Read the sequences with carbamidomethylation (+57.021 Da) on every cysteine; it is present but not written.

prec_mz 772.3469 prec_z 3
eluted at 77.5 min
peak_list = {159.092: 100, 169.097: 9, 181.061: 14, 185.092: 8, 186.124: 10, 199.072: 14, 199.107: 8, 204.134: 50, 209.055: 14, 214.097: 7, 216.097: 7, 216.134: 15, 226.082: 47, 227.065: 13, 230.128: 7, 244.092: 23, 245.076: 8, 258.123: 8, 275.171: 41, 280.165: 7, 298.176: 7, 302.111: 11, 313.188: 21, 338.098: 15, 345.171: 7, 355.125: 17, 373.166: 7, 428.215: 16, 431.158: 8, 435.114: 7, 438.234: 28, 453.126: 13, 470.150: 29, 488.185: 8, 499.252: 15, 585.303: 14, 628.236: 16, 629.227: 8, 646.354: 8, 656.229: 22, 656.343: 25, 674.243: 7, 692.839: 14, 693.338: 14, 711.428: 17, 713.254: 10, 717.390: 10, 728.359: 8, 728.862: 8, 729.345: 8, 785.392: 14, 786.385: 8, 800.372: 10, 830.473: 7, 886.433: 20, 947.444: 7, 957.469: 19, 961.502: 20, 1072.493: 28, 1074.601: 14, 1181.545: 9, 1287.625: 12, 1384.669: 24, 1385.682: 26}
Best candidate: ENEDWWAPSKDATEAFYAGK
Chance of being right: 0.99
Molecular formula: C105H143N25O35 | Monoisotopic mass: 2314.0178 Da | Explained intensity: 74% | Bonds covered: 14 of 19 | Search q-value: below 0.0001 | Observed mass: 2314.019 Da | Order not shown by the fragments: E1-N2, E3-W5, S9-K10, G19-K20
Interpreted peaks: W immonium (159.092), AP internal (169.097), PS internal (185.092), y2-H2O (186.124), y2 (204.134), a2 (216.097), SK internal (216.134), b2-H2O (226.082), b2-NH3 (227.065), WA-CO internal (230.128), b2 (244.092), ED internal (245.076), WA internal (258.123), y3 (275.171), DW internal (302.111), PSK internal (313.188), WW-CO internal (345.171), b3-H2O (355.125), WW internal (373.166), PSKD internal (428.215), EDW internal (431.158), y4 (438.234), b4-H2O (470.150), PSKDA internal (499.252), y5 (585.303), b5-H2O (656.229), y6 (656.343), b5 (674.243), y13 2+ (692.839), y13 2+ 13C (693.338), y14 2+ (728.359), y14 2+ 13C (728.862), y7 (785.392), y8 (886.433), y9 (957.469), y10 (1072.493), y12 (1287.625), y13 (1384.669), y13 13C (1385.682)

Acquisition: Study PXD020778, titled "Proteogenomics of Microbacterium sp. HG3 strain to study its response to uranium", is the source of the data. The analysed material came from Microbacterium sp. Experimental condition: strain: HG3. Peptides were produced with trypsin as the protease. For these measurements the instrument was Q Exactive HF.